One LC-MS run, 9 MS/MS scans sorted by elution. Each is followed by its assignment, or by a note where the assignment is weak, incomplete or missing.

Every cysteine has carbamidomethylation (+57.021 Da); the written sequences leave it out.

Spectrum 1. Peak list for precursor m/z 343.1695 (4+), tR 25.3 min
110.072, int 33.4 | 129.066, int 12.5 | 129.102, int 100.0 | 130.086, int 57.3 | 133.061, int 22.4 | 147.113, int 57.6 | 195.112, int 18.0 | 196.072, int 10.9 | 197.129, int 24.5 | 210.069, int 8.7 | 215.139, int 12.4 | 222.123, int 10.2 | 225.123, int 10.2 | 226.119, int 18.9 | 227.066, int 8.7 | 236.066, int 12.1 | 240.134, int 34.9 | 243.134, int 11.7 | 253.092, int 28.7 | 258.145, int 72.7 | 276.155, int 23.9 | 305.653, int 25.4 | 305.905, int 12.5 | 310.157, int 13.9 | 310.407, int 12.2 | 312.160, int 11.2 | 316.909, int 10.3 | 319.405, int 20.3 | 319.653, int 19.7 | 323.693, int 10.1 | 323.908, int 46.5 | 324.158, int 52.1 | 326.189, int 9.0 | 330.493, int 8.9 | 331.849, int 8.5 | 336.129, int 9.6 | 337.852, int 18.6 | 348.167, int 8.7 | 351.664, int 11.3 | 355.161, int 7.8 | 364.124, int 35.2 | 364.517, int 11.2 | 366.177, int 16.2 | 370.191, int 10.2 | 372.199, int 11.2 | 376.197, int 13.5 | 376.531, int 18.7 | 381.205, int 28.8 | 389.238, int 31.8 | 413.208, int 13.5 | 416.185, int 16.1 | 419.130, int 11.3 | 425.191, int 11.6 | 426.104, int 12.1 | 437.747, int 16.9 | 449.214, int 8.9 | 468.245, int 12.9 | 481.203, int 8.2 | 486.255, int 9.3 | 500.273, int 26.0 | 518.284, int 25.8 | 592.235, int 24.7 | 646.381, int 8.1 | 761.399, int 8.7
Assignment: DQDHLDKEIEK
Confidence: 99%
Also possible: n/a
Calculated monoisotopic mass: 1368.6521 Da
Share of listed intensity explained: 49%
Residues whose order the peaks leave open: D1-Q2
Marked peaks:
110.07 → Imm-H
129.10 → y1-H2O+
130.09 → y1-NH3+
147.11 → y1+
227.07 → b2-NH3+
258.15 → y2-H2O+
276.16 → y2+
323.69 → y5++
337.85 → y8+++
366.18 → int. DHL
372.20 → y6-H2O++
376.20 → y9+++
376.53 → y9+++ 13C
381.21 → y6++
389.24 → y3+
437.75 → y7++
481.20 → int. DHLD
486.26 → int. LDKE
500.27 → y4-H2O+
518.28 → y4+
592.24 → b5-NH3+
646.38 → y5+
761.40 → y6+

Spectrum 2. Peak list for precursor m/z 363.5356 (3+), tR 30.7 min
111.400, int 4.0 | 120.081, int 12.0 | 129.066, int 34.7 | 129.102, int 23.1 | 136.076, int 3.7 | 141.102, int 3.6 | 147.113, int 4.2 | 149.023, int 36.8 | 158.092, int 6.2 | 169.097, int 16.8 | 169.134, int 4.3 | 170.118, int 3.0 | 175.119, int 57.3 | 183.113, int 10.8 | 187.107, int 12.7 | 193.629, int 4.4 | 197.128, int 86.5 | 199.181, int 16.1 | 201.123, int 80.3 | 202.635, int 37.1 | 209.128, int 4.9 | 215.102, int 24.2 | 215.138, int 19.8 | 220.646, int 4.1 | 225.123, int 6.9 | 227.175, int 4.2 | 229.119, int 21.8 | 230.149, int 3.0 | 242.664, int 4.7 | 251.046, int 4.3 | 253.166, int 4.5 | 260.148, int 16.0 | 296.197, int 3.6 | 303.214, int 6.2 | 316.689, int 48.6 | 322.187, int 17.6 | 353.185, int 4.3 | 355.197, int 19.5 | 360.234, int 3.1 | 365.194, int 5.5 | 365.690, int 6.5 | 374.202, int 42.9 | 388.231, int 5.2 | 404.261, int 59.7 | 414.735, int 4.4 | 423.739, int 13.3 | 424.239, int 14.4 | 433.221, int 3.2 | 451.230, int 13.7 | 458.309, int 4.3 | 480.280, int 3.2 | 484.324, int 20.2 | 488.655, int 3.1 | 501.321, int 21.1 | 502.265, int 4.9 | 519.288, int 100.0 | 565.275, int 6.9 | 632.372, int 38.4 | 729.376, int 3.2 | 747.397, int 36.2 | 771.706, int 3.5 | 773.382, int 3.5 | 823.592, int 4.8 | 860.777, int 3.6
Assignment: Q(deam)IVDLDTKR
Confidence: 99%
Also possible: n/a
Calculated monoisotopic mass: 1087.5873 Da
Share of listed intensity explained: 61%
Residues whose order the peaks leave open: none
Marked peaks:
158.09 → y1-NH3+
175.12 → y1+
187.11 → int. VD-CO
193.63 → y3-H2O++
201.12 → int. DL-CO
202.64 → y3++
215.10 → int. VD
215.14 → a2+
225.12 → b2-H2O+
229.12 → int. DL
230.15 → int. TK
260.15 → y4++
303.21 → y2+
316.69 → y5++
365.19 → y6-H2O++
365.69 → y6-NH3++
374.20 → y6++
404.26 → y3+
414.74 → y7-H2O++
423.74 → y7++
424.24 → y7++ 13C
480.28 → y8++
502.27 → y4-NH3+
519.29 → y4+
632.37 → y5+
747.40 → y6+

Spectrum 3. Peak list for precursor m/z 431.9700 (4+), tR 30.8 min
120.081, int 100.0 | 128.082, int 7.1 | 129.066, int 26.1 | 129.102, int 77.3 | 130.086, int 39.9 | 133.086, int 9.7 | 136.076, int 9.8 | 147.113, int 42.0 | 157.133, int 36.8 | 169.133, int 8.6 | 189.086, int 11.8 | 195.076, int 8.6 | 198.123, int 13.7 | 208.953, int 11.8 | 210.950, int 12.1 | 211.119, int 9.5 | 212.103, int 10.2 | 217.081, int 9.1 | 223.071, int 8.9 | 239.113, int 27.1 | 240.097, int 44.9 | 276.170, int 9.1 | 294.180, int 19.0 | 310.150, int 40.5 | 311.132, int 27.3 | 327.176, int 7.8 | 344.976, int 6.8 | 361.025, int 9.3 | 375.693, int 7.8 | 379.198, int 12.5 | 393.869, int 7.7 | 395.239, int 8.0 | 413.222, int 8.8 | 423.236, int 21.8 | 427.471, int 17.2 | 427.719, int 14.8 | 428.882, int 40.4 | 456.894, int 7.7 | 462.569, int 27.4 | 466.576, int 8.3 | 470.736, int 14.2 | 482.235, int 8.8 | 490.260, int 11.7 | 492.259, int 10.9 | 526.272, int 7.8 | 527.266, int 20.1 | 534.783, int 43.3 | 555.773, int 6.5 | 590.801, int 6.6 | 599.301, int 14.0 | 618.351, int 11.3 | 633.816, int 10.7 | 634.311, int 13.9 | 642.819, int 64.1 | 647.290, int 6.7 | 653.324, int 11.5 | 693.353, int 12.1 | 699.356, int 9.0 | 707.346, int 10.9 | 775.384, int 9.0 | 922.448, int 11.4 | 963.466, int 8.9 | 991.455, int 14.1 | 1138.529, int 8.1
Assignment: QQAISEKDRGNGFFK
Confidence: 90%
Also possible: n/a
Calculated monoisotopic mass: 1723.8642 Da
Share of listed intensity explained: 66%
Residues whose order the peaks leave open: I4-S5, R9-G12
Marked peaks:
120.08 → Imm-F
129.10 → y1-H2O+
130.09 → y1-NH3+
147.11 → y1+
189.09 → int. SE-CO
217.08 → int. SE
239.11 → b2-H2O+
240.10 → b2-NH3+
276.17 → y2-H2O+
294.18 → y2+
310.15 → b3-H2O+
311.13 → b3-NH3+
413.22 → y7++
423.24 → b4-H2O+
427.47 → parent-H2O++++
427.72 → parent-NH3++++
428.88 → b12+++
466.58 → y12+++
470.74 → y8++
490.26 → y13+++
526.27 → y9-NH3++
534.78 → y9++
599.30 → y10++
633.82 → b12-H2O++
634.31 → b12-NH3++
642.82 → b12++
699.36 → y12++
707.35 → b13-H2O++
922.45 → y8-H2O+

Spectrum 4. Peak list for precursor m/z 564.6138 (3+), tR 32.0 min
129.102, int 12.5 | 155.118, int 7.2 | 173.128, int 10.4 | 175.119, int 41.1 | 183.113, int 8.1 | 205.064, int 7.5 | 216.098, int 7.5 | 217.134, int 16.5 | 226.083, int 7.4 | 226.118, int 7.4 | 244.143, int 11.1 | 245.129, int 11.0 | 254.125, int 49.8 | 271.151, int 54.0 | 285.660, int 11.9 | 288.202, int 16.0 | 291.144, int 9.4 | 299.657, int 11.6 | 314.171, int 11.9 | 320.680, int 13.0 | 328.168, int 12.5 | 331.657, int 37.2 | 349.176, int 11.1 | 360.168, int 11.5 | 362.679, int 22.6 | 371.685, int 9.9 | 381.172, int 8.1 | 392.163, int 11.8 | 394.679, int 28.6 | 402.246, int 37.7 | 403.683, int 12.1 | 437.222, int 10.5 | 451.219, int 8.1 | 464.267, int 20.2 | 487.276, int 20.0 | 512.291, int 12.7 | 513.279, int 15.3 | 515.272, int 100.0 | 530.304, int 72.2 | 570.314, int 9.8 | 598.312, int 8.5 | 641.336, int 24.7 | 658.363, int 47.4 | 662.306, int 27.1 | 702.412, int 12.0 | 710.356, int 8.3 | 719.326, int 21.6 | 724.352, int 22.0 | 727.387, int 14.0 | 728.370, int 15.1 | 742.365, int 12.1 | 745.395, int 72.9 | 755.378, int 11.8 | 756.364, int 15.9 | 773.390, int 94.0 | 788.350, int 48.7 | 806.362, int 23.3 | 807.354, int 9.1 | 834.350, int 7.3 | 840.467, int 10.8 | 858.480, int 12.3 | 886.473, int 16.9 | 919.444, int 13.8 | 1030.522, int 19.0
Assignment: (carb)-N(deam)RPFMGSISQQNIR
Confidence: 98%
Also possible: n/a
Calculated monoisotopic mass: 1690.8209 Da
Share of listed intensity explained: 31%
Residues whose order the peaks leave open: N1-S7
Marked peaks:
175.12 → y1+
288.20 → y2+
402.25 → y3+
512.29 → y4-H2O+
513.28 → y4-NH3+
530.30 → y4+
641.34 → y5-NH3+
658.36 → y5+
727.39 → y6-H2O+
728.37 → y6-NH3+
745.40 → y6+
806.36 → a7+
834.35 → b7+
840.47 → y7-H2O+
858.48 → y7+

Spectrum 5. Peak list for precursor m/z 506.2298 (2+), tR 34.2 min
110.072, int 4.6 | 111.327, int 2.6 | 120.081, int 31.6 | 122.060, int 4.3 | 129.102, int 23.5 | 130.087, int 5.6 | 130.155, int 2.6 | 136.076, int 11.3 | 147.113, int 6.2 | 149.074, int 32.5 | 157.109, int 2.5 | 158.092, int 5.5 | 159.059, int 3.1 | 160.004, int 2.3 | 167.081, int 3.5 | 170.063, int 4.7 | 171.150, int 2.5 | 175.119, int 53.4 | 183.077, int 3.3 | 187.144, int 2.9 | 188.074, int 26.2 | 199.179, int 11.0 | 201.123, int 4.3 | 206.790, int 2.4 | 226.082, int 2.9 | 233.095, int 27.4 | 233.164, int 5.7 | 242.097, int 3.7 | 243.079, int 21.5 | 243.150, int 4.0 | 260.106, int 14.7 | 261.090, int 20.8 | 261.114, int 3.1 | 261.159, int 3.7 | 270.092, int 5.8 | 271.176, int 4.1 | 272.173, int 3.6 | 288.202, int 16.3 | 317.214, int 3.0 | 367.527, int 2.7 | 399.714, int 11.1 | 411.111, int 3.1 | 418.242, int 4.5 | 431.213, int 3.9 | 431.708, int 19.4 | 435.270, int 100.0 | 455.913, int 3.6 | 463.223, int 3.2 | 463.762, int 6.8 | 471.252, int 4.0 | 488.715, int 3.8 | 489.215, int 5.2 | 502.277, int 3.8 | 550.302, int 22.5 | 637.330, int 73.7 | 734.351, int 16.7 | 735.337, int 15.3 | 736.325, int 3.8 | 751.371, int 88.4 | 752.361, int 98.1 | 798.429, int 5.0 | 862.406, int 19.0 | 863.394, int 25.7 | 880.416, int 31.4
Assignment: MQN(deam)SDFLR
Confidence: 98%
Also possible: n/a
Calculated monoisotopic mass: 1010.4491 Da
Share of listed intensity explained: 61%
Residues whose order the peaks leave open: none
Marked peaks:
120.08 → Imm-F
157.11 → y1-H2O+
158.09 → y1-NH3+
175.12 → y1+
233.16 → int. FL-CO
242.10 → b2-H2O+
243.08 → b2-NH3+
260.11 → b2+
261.16 → int. FL
271.18 → y2-NH3+
288.20 → y2+
418.24 → y3-NH3+
431.71 → y7-H2O++
435.27 → y3+
550.30 → y4+
637.33 → y5+
734.35 → y6-H2O+
735.34 → y6-NH3+
752.36 → y6+
862.41 → y7-H2O+
863.39 → y7-NH3+
880.42 → y7+

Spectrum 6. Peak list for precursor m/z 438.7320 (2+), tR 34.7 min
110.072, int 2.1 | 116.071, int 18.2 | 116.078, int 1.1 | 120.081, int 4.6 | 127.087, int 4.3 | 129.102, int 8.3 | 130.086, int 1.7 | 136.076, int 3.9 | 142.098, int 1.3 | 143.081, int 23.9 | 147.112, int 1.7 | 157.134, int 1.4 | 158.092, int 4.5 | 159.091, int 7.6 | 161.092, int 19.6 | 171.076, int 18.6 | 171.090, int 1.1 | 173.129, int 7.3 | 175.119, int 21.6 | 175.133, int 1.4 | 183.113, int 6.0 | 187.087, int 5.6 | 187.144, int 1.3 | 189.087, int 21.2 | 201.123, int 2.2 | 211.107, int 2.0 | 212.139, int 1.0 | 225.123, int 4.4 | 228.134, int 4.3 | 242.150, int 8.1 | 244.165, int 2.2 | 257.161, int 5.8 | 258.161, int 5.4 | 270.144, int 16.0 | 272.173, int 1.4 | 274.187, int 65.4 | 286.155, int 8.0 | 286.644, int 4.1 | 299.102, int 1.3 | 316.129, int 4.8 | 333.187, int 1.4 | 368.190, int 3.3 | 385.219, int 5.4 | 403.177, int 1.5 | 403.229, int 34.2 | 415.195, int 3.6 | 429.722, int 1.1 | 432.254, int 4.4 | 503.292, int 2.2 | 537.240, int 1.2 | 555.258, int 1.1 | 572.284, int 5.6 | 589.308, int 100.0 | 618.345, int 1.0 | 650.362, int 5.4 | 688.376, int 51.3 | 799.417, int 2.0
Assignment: STVWQ(deam)VR
Confidence: 99%
Also possible: n/a
Calculated monoisotopic mass: 875.4501 Da
Share of listed intensity explained: 76%
Residues whose order the peaks leave open: S1-T2
Marked peaks:
158.09 → y1-NH3+
159.09 → Imm-W
161.09 → a2+
171.08 → b2-H2O+
173.13 → int. TV-CO
175.12 → y1+
183.11 → int. TV-H2O
189.09 → b2+
201.12 → int. TV
257.16 → y2-NH3+
258.16 → int. VW-CO
270.14 → b3-H2O+
274.19 → y2+
286.16 → int. VW
286.64 → y4-NH3++
316.13 → int. WQ(deam)
385.22 → y3-H2O+
403.23 → y3+
415.20 → int. VWQ(deam)
429.72 → parent-H2O++
572.28 → y4-NH3+
589.31 → y4+
688.38 → y5+

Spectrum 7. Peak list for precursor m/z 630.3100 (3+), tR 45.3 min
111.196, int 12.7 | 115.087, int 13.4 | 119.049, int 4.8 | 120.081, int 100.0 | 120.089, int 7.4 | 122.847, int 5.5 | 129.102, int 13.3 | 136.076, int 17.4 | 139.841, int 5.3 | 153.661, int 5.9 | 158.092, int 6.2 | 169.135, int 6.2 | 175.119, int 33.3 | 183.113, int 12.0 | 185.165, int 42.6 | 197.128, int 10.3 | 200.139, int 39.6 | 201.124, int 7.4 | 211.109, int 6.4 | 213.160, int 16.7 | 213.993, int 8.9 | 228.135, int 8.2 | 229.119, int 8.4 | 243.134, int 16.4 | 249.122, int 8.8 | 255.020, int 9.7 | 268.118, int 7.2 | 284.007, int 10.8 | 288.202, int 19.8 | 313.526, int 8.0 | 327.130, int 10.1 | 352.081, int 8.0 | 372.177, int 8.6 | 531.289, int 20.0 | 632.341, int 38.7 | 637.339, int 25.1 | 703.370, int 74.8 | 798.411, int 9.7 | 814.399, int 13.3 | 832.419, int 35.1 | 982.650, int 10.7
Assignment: VLELEPN(deam)NFEATNELR
Confidence: 50%
Also possible: VLELEPNN(deam)FEATNELR (35%); something else (15%)
Marked peaks, taking the likeliest candidate:
120.08 → Imm-F
158.09 → y1-NH3+
175.12 → y1+
185.17 → a2+
213.16 → b2+
243.13 → int. LE
288.20 → y2+
327.13 → int. PN(deam)N
372.18 → int. ELE
531.29 → y4+
632.34 → y5+
703.37 → y6+
814.40 → y7-H2O+
832.42 → y7+

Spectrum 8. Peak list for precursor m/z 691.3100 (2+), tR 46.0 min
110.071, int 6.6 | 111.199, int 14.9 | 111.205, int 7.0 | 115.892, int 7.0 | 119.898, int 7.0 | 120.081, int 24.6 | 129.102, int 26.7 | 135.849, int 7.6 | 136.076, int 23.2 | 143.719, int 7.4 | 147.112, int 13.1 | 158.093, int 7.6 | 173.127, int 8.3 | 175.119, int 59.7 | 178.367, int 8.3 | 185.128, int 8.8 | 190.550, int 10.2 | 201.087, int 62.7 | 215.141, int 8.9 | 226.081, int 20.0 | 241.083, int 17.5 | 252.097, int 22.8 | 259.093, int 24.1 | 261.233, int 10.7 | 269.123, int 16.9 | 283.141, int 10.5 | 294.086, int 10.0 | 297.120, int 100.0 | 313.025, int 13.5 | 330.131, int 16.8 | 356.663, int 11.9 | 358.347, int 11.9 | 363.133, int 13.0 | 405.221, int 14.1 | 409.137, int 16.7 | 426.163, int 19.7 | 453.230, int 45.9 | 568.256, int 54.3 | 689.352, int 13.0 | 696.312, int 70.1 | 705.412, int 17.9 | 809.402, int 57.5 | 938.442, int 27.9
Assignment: QNAEELQDFMR via the M+1 peak
Confidence: 45%
Also possible: Q(deam)NAEELQDFMR (35%); QN(deam)AEELQDFMR (10%)
Marked peaks, taking the likeliest candidate:
120.08 → Imm-F
158.09 → y1-NH3+
175.12 → y1+
201.09 → int. AE
226.08 → b2-NH3+
241.08 → int. EE-H2O
259.09 → int. EE
297.12 → b3-NH3+
330.13 → int. AEE
426.16 → b4-NH3+
453.23 → y3+
568.26 → y4+
696.31 → y5+
809.40 → y6+
938.44 → y7+

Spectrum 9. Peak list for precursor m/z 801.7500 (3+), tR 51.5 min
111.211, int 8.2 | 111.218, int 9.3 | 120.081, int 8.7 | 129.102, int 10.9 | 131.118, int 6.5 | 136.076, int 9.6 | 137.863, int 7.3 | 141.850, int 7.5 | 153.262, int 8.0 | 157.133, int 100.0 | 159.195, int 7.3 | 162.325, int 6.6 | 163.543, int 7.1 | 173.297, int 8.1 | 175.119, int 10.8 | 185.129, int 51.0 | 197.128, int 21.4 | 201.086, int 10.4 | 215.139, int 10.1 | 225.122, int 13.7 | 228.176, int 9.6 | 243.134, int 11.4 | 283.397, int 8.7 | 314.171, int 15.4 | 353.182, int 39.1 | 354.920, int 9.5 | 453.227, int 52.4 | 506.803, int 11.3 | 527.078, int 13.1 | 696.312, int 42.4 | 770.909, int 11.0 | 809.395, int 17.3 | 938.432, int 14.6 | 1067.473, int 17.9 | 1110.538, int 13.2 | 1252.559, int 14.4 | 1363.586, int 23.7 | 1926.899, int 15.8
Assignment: AIELQLQVKQNAEELQDFMR
Confidence: 90%
Also possible: n/a
Calculated monoisotopic mass: 2402.2264 Da
Share of listed intensity explained: 62%
Residues whose order the peaks leave open: A1-I2, L4-Q10, N11-A12, Q16-D17, F18-M19
Marked peaks:
120.08 → Imm-F
157.13 → a2+
175.12 → y1+
185.13 → b2+
201.09 → int. AE
215.14 → int. IE-CO
225.12 → int. IE-H2O
243.13 → int. IE
314.17 → b3+
453.23 → y3+
696.31 → y5+
809.40 → y6+
938.43 → y7+
1067.47 → y8+
1252.56 → y10+
1363.59 → y11-NH3+

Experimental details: This one is from Homo sapiens. Enzymatic digestion was performed using trypsin. Precursor fragmentation: HCD.